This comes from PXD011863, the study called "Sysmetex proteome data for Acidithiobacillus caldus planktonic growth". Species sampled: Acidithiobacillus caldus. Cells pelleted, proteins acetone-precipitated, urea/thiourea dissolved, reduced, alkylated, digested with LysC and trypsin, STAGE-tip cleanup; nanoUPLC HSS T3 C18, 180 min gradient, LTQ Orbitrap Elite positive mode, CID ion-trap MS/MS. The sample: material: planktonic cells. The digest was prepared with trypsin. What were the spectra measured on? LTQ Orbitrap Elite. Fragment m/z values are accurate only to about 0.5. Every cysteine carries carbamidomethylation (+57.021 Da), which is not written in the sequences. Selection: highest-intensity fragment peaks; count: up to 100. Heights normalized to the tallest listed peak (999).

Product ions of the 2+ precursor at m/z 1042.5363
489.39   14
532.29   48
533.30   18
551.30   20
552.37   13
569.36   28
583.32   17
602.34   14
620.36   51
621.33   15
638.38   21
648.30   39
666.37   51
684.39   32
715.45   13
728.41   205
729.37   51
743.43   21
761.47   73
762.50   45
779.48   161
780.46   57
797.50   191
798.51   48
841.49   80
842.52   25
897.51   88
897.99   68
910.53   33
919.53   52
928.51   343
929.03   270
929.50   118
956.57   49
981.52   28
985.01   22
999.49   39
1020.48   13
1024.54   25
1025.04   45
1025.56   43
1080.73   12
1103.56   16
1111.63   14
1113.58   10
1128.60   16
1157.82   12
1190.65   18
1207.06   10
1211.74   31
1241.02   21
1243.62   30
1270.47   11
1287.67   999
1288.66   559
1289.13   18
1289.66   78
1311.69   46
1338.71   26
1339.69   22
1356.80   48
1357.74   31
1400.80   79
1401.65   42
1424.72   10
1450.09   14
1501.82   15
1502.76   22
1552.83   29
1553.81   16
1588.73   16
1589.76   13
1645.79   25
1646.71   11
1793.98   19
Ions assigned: 1287.67 y13 | 1288.66 y13 iso1 | 928.51 y19^2 | 728.41 y8 | 797.50 b8 | 779.48 b8-18 | 841.49 y9 | 1400.80 y14 | 919.53 y19-18^2 | 666.37 b7-18 | 729.37 y8 iso1 | 956.57 y10 | 798.51 b8 iso1 | 1356.80 b13 | 532.29 y6 | 1401.65 y14 iso1 | 684.39 b7 | 1357.74 b13 iso1 | 1243.62 b12 | 1552.83 b15 | 981.52 b10 | 1338.71 b13-18 | 842.52 y9 iso1 | 1645.79 y17 | 1339.69 b13-18 iso1 | 985.01 y20^2 | 533.30 y6 iso1 | 1553.81 b15 iso1 | 1128.60 b11 | 1646.71 y17 iso1
Interpretation: DLPLGSTLPSFDLPVGGGEGR (0.99)
Modified residues: none
Monoisotopic mass: 2083.0586 Da
Mass error: -0.3 ppm
Protein's organism: Acidithiobacillus caldus
Neutral mass: 2083.058 Da
Order not fixed by the main ion series: P3-L4, G5-T7, P9-S10, P14-V15, G16-R21